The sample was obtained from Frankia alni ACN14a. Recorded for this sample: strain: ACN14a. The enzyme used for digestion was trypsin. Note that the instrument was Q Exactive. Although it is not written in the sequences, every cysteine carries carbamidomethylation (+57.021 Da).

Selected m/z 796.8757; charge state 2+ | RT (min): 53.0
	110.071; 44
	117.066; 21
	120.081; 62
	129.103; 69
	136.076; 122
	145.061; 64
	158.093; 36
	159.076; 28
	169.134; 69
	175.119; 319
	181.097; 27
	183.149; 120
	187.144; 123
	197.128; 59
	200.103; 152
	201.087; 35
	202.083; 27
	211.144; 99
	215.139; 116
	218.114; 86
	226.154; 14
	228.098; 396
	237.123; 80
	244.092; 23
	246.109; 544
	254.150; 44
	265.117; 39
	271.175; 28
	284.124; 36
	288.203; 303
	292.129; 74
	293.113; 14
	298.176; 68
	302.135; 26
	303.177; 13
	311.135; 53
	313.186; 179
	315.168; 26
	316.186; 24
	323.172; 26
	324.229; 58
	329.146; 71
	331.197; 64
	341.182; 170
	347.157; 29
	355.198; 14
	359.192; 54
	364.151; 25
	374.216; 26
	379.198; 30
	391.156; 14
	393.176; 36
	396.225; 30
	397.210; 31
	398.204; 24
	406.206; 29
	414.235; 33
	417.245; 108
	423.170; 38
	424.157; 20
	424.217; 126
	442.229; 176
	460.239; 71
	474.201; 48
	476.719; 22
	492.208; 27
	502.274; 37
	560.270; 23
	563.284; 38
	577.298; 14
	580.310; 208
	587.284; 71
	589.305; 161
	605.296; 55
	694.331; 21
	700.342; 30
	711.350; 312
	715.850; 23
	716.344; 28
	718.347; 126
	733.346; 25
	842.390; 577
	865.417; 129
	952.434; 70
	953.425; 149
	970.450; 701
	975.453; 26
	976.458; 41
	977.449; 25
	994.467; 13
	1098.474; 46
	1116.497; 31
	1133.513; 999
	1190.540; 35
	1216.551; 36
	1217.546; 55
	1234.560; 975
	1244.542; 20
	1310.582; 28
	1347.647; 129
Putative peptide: SGTLTYQMMYELR
Conf.: 99%
Modifications: none
Chemical formula: C69H109N17O22S2
Theoretical neutral mass: 1591.7375 Da
Precursor mass error: -0.4 ppm
Backbone bonds with an ion: 11 of 12
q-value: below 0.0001
Neutral mass: 1591.737 Da
Residues the ladder does not order: S1-G2
Annotation:
117.07 → a2
136.08 → immonium Y
145.06 → b2
158.09 → y1-NH3
159.08 → int GT
175.12 → y1
187.14 → int TL-CO
197.13 → int TL-H2O
215.14 → int TL
218.11 → a3
228.10 → b3-H2O
237.12 → int TY-CO
246.11 → b3
265.12 → int TY
271.18 → y2-NH3
288.20 → y2
292.13 → int YQ
293.11 → int YE
298.18 → int TLT-H2O
316.19 → int TLT
331.20 → a4
341.18 → b4-H2O
359.19 → b4
393.18 → int TYQ
417.25 → y3
423.17 → int YQM
424.16 → int MYE
442.23 → b5-H2O
460.24 → b5
476.72 → y7-H2O 2+
563.28 → y4-NH3
580.31 → y4
605.30 → b6-H2O
711.35 → y5
715.85 → y11-H2O 2+
733.35 → b7-H2O
842.39 → y6
952.43 → y7-H2O
953.43 → y7-NH3
970.45 → y7
1133.51 → y8
1216.55 → y9-H2O
1234.56 → y9
1347.65 → y10